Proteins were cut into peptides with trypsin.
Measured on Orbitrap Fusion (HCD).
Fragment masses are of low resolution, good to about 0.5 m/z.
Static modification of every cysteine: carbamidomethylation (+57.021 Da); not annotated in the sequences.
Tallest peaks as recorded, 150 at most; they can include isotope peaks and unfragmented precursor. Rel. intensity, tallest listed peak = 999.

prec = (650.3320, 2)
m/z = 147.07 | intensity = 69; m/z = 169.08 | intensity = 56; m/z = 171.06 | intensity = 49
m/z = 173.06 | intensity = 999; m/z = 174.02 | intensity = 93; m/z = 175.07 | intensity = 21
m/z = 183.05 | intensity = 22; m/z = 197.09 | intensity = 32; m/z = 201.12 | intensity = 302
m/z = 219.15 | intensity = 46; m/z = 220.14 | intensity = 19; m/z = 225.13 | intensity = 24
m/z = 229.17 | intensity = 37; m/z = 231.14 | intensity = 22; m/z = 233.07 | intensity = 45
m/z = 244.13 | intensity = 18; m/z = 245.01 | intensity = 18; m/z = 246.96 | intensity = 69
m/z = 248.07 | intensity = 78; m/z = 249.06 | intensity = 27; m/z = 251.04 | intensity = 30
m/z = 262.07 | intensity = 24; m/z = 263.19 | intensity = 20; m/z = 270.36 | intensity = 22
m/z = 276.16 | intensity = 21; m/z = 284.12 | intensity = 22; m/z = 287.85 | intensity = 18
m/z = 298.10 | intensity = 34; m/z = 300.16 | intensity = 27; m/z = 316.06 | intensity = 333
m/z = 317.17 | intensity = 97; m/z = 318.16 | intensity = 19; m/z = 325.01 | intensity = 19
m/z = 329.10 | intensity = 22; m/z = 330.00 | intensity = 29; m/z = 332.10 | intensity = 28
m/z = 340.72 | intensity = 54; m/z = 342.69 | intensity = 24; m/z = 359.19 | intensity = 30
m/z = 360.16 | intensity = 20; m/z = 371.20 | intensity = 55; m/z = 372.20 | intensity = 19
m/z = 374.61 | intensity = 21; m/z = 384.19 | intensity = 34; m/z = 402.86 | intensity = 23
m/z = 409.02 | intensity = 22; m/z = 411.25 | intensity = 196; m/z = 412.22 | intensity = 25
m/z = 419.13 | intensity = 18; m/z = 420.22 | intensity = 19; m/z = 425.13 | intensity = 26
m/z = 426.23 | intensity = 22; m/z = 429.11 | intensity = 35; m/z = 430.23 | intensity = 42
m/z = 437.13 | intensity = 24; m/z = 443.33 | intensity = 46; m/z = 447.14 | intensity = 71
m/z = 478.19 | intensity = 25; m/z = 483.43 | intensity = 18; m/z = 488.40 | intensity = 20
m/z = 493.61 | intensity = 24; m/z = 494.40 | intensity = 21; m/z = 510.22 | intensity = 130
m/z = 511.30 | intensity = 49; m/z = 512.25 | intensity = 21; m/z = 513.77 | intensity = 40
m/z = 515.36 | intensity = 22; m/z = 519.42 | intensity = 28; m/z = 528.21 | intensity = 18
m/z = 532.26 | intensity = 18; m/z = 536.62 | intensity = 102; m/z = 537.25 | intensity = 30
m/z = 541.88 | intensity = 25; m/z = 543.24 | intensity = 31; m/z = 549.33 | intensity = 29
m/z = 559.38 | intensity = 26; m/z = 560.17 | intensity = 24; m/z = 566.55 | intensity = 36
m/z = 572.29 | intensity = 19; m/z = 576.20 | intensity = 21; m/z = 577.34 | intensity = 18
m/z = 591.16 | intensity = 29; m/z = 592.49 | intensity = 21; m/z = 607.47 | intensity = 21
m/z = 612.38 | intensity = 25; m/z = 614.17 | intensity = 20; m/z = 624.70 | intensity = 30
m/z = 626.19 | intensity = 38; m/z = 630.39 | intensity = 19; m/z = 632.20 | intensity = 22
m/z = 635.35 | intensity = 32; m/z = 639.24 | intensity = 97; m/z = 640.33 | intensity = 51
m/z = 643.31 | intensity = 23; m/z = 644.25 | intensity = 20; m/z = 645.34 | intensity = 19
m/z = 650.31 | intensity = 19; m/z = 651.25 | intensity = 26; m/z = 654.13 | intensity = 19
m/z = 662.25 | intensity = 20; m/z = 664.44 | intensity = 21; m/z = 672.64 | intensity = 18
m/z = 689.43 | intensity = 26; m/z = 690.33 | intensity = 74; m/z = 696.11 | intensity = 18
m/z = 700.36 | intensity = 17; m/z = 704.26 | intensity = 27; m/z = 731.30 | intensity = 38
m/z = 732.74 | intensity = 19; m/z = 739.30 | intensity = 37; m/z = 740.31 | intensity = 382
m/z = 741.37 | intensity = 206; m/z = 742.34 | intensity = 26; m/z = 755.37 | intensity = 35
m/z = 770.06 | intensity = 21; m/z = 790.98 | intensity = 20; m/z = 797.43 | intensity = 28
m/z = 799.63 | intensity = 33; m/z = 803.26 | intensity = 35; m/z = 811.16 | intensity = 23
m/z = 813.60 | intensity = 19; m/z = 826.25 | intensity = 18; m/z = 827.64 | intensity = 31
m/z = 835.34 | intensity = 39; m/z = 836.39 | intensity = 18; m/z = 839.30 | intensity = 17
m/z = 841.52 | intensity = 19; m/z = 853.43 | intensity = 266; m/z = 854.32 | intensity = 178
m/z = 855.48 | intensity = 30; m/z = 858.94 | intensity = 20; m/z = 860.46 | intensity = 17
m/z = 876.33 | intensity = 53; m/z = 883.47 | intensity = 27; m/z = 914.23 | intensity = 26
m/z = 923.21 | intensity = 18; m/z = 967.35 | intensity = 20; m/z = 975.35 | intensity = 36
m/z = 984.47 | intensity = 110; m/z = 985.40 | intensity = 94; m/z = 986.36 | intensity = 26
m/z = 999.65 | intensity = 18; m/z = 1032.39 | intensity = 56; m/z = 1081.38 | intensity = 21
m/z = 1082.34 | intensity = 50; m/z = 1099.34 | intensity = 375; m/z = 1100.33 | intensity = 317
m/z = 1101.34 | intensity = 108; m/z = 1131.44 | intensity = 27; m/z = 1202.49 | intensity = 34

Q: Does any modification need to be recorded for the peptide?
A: No reportable modification.

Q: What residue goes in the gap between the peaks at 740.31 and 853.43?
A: The interval measures 113.12 and matches leucine or isoleucine (L/I), residue mass 113.08.

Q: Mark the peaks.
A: y1 at 147.07, a2 at 173.06, b2-H2O at 183.05, b2 at 201.12, y2 at 248.07, b3-H2O at 298.10, b3 at 316.06, y3 at 411.25, y3 M+1 at 412.22, b4-H2O at 429.11, b4 at 447.14, y4 at 510.22, y4 M+1 at 511.30, y5 at 639.24, y5 M+1 at 640.33, b6-H2O at 643.31, y6 at 740.31, y6 M+1 at 741.37, y7 at 853.43, y7 M+1 at 854.32, y8 at 984.47, y9 at 1099.34, y9 M+1 at 1100.33

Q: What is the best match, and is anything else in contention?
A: SLDMLTEVYTK, probability 99%